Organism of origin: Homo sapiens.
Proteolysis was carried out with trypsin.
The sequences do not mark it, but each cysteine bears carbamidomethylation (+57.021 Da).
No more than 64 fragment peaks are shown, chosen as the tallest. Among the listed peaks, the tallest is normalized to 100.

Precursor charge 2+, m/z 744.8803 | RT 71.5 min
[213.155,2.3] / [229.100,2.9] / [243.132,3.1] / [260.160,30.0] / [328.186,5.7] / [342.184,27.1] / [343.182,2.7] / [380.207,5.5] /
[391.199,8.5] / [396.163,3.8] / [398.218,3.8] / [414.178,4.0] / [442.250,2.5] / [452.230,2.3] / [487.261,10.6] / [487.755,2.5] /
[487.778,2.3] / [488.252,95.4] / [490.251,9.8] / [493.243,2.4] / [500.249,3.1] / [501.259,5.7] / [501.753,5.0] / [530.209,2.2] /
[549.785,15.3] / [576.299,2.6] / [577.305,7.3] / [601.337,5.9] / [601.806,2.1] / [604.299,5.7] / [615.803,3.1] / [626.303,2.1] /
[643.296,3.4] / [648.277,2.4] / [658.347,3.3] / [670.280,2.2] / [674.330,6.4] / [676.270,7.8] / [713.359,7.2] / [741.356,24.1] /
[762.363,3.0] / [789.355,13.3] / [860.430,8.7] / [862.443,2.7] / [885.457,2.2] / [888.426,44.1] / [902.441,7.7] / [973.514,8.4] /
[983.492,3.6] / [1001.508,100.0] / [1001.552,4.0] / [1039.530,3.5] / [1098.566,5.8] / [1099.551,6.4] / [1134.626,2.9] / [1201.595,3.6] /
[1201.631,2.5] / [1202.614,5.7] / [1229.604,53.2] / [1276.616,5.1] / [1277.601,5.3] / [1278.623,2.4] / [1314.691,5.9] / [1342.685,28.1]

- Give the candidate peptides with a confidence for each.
  1) VLDFEHFLPMLQ, high

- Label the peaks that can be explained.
  PM internal: 229.10
y2-NH3: 243.13
y2: 260.16
b3: 328.19
LPM internal: 342.18
y3: 391.20
FEH-H2O internal: 396.16
HFL internal: 398.22
FEH internal: 414.18
y4: 488.25
b8++: 501.26
b9++: 549.79
a5: 576.30
y5: 601.34
b5: 604.30
a6: 713.36
b6: 741.36
a7: 860.43
y7: 885.46
b7: 888.43
a8: 973.51
b8-H2O: 983.49
b8: 1001.51
b9: 1098.57
b10: 1229.60
y10: 1276.62
a11: 1314.69
b11: 1342.69

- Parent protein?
  Myosin light polypeptide 6 (MYL6, P60660), residues 64 to 75.

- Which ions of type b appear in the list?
  b3, b5, b6, b7, b8, b9, b10 and b11.

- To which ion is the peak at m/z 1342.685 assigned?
  m/z: 1342.685 | Ion: b11 | Description: the first 11 residues (VLDFEHFLPML), charge 1+